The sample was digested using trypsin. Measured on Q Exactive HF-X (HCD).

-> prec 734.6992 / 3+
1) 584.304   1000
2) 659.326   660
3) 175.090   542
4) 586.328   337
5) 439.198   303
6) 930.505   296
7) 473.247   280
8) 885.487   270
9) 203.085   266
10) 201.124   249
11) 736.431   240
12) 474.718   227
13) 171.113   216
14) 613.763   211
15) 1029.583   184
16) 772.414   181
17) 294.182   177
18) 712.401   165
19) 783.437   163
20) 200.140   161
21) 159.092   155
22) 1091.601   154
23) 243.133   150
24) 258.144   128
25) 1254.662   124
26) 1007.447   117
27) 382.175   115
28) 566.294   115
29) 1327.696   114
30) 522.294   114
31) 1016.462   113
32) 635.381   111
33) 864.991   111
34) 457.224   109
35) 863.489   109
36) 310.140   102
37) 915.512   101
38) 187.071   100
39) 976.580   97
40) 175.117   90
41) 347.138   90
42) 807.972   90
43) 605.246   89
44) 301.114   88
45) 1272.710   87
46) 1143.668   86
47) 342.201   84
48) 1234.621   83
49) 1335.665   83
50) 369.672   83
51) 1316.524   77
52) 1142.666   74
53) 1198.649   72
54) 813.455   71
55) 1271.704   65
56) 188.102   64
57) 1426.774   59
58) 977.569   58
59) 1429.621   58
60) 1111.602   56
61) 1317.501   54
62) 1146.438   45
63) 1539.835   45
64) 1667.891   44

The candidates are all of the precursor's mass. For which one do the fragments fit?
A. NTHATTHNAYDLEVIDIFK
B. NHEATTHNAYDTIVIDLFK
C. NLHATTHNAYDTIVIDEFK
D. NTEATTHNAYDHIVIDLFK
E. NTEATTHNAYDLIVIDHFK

Option A: NTHATTHNAYDLEVIDIFK.

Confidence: high, 99%
Labelled peaks:
- b8++, 439.198
- b9++, 474.718
- b11++, 613.763
- y2+, 294.182
- y9+, 1091.601
- y10+, 1254.662
- b7++, 382.175
- y4+, 522.294
- y5+, 635.381
- y7+, 863.489
- y8+, 976.580
- b11-NH3++, 605.246
- a2+, 188.102
Another precursor seems to contribute: AMEEMNGKDLEGENIEIVFAKPPDQK, charge 4, m/z 733.86; its peaks: b2+ 203.085, y5+ 584.304, y6+ 712.401, y7+ 783.437, y8+ 930.505, y10+ 1142.666, y11+ 1271.704